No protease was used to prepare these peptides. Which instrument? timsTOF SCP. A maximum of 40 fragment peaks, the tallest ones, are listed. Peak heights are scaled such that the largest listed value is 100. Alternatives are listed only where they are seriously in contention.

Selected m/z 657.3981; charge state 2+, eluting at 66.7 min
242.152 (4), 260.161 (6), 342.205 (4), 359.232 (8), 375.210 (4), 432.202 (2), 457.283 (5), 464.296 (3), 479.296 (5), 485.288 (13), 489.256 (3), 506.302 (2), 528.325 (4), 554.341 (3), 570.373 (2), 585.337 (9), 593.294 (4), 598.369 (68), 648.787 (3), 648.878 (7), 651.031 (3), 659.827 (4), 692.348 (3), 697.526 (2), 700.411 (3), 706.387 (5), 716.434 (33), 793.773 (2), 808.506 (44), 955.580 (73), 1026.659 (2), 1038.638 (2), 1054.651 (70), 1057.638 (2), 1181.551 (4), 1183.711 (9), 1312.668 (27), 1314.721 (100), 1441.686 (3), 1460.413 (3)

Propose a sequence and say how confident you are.
RLNTIPLFVQL
Estimated probability: 0.99
Lower-ranked matches: n/a

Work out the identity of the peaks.
955.580 = b_8, 1054.651 = b_9, 598.369 = b_5, 808.506 = b_7, 716.434 = y_6, 485.288 = b_4, 585.337 = PLFVQ internal, 359.232 = y_3, 260.161 = y_2, 457.283 = PLFV internal, 242.152 = y_2-H2O, 342.205 = y_3-NH3, 375.210 = FVQ internal, 506.302 = y_4, 1026.659 = a_9, 570.373 = a_5